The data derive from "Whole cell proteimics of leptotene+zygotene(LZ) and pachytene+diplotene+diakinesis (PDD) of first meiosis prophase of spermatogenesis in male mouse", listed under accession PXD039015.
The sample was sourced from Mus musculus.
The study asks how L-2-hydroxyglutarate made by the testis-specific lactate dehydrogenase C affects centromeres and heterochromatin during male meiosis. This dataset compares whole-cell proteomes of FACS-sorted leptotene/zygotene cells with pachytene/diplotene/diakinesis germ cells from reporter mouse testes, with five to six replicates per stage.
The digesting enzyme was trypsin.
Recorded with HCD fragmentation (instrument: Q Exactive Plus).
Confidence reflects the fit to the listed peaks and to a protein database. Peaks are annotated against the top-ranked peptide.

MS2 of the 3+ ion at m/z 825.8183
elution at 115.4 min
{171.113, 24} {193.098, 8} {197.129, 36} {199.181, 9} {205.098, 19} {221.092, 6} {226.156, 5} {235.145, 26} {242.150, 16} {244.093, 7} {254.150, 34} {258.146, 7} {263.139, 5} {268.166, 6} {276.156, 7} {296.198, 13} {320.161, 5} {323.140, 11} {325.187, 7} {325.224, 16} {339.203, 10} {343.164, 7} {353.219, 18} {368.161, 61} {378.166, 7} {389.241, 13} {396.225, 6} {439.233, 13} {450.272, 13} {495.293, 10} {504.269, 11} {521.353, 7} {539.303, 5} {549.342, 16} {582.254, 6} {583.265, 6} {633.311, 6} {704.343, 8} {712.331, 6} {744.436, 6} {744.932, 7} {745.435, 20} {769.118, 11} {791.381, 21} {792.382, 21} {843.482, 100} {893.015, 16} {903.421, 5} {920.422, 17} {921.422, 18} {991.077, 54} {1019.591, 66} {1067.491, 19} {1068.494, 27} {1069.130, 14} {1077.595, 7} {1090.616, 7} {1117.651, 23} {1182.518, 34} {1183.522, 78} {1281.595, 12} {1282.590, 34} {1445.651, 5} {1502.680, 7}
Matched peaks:
843.482  y16(2+)
1019.591  y20(2+)
991.077  y19(2+)
254.150  int. PVG
171.113  b2
1117.651  y22(2+)
745.435  y22(3+)
353.219  int. VGPV
549.342  int. PVGPVV
893.015  y17(2+)
242.150  b3
1069.130  y21(2+)
296.198  int. PVV
450.272  int. PVGPV
769.118  y23(3+)
339.203  b4
495.293  b6
325.187  int. APVG
1077.595  y10
744.932  y14(2+) isotope
268.166  int. APV
744.436  y14(2+)
539.303  y10(2+)
Call: VAAPVGPVVPTPTVLPMGAPVPRPR, 0.90
Chemical formula: C114H191N31O28S | Mass error: +5.5 ppm | Intensity explained: 44% | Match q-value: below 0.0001
Probably co-isolated: FGYVDFESAEDLEK/2 at m/z 824.88, with b2 205.098, y2 276.156, b3 368.161, y3 389.241, y4 504.269, b5 582.254, y5 633.311, y6 704.343, y7 791.381, y8 920.422, y9 1067.491, y10 1182.518, y11 1281.595